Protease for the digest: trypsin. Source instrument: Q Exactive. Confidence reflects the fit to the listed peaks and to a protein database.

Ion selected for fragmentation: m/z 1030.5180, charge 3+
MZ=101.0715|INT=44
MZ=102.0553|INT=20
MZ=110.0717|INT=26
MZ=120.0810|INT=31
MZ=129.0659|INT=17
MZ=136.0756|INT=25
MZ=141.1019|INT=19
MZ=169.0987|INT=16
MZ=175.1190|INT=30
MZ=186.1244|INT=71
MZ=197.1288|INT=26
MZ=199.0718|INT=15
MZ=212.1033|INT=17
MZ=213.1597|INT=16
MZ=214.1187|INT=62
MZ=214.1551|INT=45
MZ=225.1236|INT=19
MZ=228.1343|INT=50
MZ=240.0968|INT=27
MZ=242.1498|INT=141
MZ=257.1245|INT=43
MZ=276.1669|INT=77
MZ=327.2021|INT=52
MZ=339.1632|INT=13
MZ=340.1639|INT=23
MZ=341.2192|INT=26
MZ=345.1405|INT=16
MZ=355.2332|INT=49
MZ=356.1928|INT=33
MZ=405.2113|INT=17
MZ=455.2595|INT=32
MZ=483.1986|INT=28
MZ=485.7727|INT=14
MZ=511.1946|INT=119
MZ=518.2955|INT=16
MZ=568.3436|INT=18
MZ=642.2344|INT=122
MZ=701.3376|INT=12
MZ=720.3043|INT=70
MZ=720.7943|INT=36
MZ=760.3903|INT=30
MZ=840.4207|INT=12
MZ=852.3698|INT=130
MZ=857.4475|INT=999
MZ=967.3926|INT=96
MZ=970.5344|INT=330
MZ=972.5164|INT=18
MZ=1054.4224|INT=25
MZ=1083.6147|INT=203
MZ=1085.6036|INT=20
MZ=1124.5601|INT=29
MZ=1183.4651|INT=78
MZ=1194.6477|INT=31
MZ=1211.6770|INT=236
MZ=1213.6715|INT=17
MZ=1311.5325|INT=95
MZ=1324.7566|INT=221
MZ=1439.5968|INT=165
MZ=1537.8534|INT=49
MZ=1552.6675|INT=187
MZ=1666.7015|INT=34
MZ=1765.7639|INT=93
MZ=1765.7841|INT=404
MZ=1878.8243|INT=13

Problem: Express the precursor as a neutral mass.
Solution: It is 3088.532 Da, since (m/z − 1.00728) × 3 gives that value.

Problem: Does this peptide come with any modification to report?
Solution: Yes. Modification(s): cyclisation to pyroglutamate on the N-terminus.

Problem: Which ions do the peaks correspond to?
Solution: y1 175.1190; y2 276.1669; y3 405.2113; y4 518.2955; y6 760.3903; y7 857.4475; y8 970.5344; y8^2 485.7727; y9 1083.6147; y10 1211.6770; y11 1324.7566; y13 1537.8534; b4 511.1946; b5 642.2344; b7 852.3698; b8 967.3926; b9 1054.4224; b10 1183.4651; b11 1311.5325; b12 1439.5968; b12^2 720.3043; b13 1552.6675; b14 1666.7015; b15 1765.7841; y7-17 840.4207; y10-17 1194.6477; a2 199.0718; a4 483.1986; internal NV-28 186.1244; internal PN 212.1033; internal VI 213.1597; internal NV 214.1187; internal QI-28 214.1551; internal IN 228.1343; internal QI 242.1498; internal QQ 257.1245; internal INV 327.2021; internal PNQ 340.1639; internal VIQ 341.2192; internal SEQ 345.1405; internal IQI 355.2332; internal QIN 356.1928; internal QINV 455.2595; imm Q 101.0715; imm E 102.0553; imm H 110.0717; imm F 120.0810

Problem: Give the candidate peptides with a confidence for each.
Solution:
* [Gln->pyro-Glu]-QDFHMPIDSEQQINVIQIIPNQLETR | 99%

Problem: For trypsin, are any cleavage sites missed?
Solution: No missed sites.

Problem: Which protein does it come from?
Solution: Adenine deaminase (adeC, P39761), residues 383 to 408.

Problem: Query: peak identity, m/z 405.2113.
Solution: The peak at m/z 405.2113 is the ion y3, which here means the last 3 residues (ETR), charge 1+.